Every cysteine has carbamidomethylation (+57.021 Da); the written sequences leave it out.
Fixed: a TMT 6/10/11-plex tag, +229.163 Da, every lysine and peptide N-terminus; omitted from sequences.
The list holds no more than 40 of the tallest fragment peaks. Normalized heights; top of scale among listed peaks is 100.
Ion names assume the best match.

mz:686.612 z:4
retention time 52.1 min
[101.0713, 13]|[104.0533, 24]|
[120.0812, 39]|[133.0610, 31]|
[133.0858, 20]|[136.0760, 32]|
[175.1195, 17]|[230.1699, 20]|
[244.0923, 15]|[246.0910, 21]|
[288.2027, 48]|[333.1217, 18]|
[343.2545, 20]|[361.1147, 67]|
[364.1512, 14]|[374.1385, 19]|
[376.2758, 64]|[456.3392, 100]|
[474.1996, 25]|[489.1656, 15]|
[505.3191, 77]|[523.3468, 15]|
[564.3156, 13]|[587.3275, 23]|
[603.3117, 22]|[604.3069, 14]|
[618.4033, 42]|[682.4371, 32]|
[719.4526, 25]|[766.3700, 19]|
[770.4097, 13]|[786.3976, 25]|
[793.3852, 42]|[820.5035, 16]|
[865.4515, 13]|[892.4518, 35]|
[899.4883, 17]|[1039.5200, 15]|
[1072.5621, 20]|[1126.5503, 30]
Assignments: {"456.3392": "b2", "505.3191": "y2", "376.2758": "y1", "618.4033": "y3", "120.0812": "immonium F", "682.4371": "b4", "719.4526": "y4", "104.0533": "immonium M", "343.2545": "b1", "230.1699": "whole tag", "1072.5621": "b7", "374.1385": "int(PEM[+15.9949])", "820.5035": "y5", "244.0923": "int(DQ)", "489.1656": "int(PEM[+15.9949]D)", "364.1512": "int(FTD)", "101.0713": "immonium Q"}
Best match: LIPEM[+15.9949]DQIFTDVEM[+15.9949]TTLEK, confident, 99%
PTMs: oxidation on M5 and oxidation on M14
Formula: C115[13C]8H201N23[15N]2O40S2
Source protein: Hypoxia up-regulated protein 1 (Hyou1, Q63617)

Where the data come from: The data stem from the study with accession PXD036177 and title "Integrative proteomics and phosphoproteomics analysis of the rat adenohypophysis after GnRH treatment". Derived from Rattus norvegicus. The protease here was trypsin. Measured on Q Exactive HF (HCD).